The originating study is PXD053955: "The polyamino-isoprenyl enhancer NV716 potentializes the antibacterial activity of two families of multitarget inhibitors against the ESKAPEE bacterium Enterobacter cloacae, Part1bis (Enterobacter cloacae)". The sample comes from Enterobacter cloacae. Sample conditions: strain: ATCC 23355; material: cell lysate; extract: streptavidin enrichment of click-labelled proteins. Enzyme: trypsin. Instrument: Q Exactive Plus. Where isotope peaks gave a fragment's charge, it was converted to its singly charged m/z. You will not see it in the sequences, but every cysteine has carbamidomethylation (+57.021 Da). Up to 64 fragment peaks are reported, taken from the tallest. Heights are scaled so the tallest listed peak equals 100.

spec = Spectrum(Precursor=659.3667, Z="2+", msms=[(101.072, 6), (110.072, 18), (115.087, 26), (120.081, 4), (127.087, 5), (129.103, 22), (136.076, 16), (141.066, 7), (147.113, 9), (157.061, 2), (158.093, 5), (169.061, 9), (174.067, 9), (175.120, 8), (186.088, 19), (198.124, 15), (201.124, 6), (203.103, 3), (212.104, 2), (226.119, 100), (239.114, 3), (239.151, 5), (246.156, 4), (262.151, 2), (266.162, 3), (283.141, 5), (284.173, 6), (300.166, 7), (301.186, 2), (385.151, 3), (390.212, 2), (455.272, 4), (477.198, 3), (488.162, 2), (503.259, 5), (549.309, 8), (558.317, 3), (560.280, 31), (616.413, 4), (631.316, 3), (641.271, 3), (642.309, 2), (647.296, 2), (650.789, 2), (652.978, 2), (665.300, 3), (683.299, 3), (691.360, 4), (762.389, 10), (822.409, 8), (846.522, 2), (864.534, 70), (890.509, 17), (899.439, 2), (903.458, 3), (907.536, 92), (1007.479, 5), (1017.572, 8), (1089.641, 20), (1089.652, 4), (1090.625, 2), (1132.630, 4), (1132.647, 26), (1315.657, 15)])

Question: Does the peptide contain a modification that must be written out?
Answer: Yes, the following: carbamylation on K9.

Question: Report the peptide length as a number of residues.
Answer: 11 residues.

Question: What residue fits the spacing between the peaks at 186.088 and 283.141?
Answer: The residue mass of proline (P) is 97.053, which matches the gap of 97.053.

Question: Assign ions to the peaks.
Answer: imm. Q at 101.072, imm. H at 110.072, y1-H2O+ at 129.103, y1+ at 147.113, a2+ at 158.093, b2-NH3+ at 169.061, b2+ at 186.088, y2-H2O+ at 266.162, b3+ at 283.141, y2+ at 284.173, y3+ at 455.272, y9-NH3++ at 558.317, y7-NH3+ at 890.509, y7+ at 907.536, y9+ at 1132.647

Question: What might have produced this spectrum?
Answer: ANPQPELLK(carb)HK
P(correct): 90%